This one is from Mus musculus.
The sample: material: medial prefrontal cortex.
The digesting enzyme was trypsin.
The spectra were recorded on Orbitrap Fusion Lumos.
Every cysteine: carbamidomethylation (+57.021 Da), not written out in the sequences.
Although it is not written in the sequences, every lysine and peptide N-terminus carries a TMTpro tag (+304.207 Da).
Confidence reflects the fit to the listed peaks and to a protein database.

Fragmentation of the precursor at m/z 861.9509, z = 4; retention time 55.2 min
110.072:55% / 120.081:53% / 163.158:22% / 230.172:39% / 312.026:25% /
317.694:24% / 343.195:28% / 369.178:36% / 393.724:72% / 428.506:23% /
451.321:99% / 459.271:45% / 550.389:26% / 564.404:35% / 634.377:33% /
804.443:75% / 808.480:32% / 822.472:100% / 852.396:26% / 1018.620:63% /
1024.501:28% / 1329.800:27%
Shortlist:
1. ELSSTLAGVSDVSFDSDHQFPLDELK: 60%
Peaks accounted for: {"110.072": "H immonium", "120.081": "F immonium", "451.321": "y1", "564.404": "y2", "634.377": "b3", "804.443": "b5-18", "808.480": "y4", "822.472": "b5", "1018.620": "y6"}